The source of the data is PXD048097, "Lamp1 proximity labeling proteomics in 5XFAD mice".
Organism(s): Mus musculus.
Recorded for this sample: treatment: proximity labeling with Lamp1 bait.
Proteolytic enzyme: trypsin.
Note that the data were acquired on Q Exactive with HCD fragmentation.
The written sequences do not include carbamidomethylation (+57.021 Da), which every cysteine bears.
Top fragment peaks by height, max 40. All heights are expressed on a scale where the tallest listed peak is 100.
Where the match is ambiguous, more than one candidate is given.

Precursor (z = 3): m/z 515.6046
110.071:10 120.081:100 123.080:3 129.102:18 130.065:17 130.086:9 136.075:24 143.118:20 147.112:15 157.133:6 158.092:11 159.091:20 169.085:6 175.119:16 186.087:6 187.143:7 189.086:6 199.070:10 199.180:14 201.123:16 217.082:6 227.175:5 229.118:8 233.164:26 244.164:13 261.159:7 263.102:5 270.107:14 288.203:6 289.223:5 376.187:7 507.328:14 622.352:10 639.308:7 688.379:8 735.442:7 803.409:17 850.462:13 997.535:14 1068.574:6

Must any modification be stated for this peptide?
Yes: methylation on K12.

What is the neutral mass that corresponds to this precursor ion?
1543.792 Da = 3 × (m/z − 1.00728).

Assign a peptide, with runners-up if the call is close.
FLDTAFDLDAFK[Methyl]K - 90%

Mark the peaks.
* 120.081 = imm F
* 233.164 = a2
* 129.102 = y1-H2O
* 201.123 = int(LD-CO)
* 147.112 = y1
* 997.535 = y8
* 507.328 = y4
* 850.462 = y7
* 199.070 = int(DT-H2O)
* 622.352 = y5
* 130.086 = y1-NH3
* 229.118 = int(LD)
* 261.159 = b2
* 735.442 = y6
* 376.187 = b3
* 189.086 = int(DT-CO)
* 217.082 = int(DT)
* 1068.574 = y9
* 263.102 = int(FD)
* 289.223 = y2